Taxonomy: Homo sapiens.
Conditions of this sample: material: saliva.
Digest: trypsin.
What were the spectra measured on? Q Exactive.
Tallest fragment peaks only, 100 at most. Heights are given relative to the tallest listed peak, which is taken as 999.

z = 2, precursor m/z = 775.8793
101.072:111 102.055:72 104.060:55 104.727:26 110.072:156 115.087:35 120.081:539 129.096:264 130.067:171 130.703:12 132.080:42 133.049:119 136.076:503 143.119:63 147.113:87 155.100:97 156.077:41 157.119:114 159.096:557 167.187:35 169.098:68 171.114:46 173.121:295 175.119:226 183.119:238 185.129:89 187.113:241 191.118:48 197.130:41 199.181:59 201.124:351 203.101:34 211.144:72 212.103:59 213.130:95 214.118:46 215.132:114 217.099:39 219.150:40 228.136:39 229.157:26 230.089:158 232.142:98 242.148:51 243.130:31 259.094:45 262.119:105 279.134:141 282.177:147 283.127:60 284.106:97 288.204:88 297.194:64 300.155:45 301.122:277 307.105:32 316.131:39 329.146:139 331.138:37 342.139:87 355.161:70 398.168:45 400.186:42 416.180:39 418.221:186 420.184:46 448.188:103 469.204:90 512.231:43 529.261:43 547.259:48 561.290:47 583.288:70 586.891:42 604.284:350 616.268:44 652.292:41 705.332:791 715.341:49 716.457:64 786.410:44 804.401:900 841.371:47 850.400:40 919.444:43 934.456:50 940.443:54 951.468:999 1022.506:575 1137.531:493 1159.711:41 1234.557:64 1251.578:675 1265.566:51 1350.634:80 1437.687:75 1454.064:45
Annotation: [(175.119, "y1"), (232.142, "y2"), (418.221, "y3"), (547.259, "y4"), (604.284, "y5"), (705.332, "y6"), (804.401, "y7"), (951.468, "y8"), (1022.506, "y9"), (1137.531, "y10"), (1251.578, "y11"), (1350.634, "y12"), (1437.687, "y13"), (201.124, "b2"), (529.261, "b5"), (1234.557, "y11-NH3"), (512.231, "b5-NH3"), (214.118, "internal VN"), (316.131, "internal EW"), (329.146, "internal VND"), (400.186, "internal VNDA"), (416.180, "internal SVND"), (102.055, "immonium E"), (120.081, "immonium F")]
Match: LSVNDAFVTGEWGR
Confidence: 0.90
Modifications: none
Calculated monoisotopic mass: 1549.7525 Da
Matched intensity: 51%
Bond coverage: 13 of 13
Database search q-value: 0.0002
Protein: Peroxiredoxin-5, mitochondrial (PRDX5, P30044)
Position in protein: 126-139
Species: Homo sapiens
Observed mass: 1549.744 Da
Specificity: one end was not made by the enzyme